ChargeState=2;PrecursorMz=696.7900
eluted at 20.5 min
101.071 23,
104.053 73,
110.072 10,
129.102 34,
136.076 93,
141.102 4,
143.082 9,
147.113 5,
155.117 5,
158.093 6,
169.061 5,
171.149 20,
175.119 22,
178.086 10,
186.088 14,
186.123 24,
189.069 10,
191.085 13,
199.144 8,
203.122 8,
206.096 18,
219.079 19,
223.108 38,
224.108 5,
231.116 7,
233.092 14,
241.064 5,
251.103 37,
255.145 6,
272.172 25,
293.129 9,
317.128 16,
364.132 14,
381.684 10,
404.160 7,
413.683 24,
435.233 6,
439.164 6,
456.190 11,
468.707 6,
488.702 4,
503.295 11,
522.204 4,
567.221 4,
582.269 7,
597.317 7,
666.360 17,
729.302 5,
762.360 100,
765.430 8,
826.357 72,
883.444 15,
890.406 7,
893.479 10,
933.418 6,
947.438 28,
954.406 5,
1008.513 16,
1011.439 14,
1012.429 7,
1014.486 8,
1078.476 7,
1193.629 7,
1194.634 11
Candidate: YSMGQPM[Oxidation]M[Oxidation]YPR [high, 99%]
Mods: oxidation on M7 and oxidation on M8
Molecular formula: C59H89N15O18S3
Error: -1.3 ppm
Explained intensity: 68%
Bonds covered: 9 of 10
Neutral mass: 1391.565 Da
Fragment annotation:
mz,ion
175.119,y(1)
272.172,y(2)
435.233,y(3)
582.269,y(4)
729.302,y(5)
826.357,y(6)
413.683,y(6) 2+
954.406,y(7)
1011.439,y(8)
251.103,b(2)
439.164,b(4)
567.221,b(5)
158.093,y(1)-NH3
255.145,y(2)-NH3
762.360,y(6)-CH4SO
381.684,y(6)-CH4SO 2+
947.438,y(8)-CH4SO
1078.476,y(9)-CH4SO
233.092,b(2)-H2O
364.132,b(3)-H2O
223.108,a(2)
186.088,int. GQ
189.069,int. MG
191.085,int. SM-CO
219.079,int. SM
317.128,int. MGQ
404.160,int. SMGQ
101.071,Imm-Q
104.053,Imm-M
136.076,Imm-Y

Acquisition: For digestion, trypsin was used. The experiment used Q Exactive as its mass spectrometer.